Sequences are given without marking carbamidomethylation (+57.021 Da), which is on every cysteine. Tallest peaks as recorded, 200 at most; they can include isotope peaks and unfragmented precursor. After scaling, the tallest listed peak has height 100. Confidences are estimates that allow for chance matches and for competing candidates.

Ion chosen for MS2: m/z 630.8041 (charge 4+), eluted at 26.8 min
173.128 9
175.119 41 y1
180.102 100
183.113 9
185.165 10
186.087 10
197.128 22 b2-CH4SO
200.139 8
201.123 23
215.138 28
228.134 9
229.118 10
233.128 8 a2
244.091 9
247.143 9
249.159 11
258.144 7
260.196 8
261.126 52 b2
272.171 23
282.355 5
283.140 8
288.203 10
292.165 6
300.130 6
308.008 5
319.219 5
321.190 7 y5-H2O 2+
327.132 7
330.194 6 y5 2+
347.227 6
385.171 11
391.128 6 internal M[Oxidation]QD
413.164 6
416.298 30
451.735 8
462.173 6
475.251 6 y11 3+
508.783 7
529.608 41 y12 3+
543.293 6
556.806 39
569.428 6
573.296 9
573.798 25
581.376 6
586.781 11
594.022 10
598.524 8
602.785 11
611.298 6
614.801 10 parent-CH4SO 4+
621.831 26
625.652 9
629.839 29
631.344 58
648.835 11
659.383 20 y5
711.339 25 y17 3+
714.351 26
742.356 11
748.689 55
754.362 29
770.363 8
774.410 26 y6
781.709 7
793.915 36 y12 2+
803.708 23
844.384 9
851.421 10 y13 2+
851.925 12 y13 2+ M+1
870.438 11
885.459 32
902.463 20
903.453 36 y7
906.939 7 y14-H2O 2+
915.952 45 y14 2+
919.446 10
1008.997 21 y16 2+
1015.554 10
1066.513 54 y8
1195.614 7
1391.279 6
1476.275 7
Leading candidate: IM[Oxidation]QDSVEDYKTKYEDEINKR, 98%
Elemental formula: C107H170N28O40S; Protein match: KRT4 protein (KRT4, A4IFP2); Species: Bos taurus; Order taken from the database: I1-M2, S5-V6, K10-K12, E16-K19

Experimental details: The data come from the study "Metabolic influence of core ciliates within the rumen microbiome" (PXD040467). Species: Bos taurus. Conditions of this sample: material: rumen fluid; extract: SDS lysate, in-gel tryptic digest. Protease for the digest: trypsin. For these measurements the instrument was Q Exactive HF.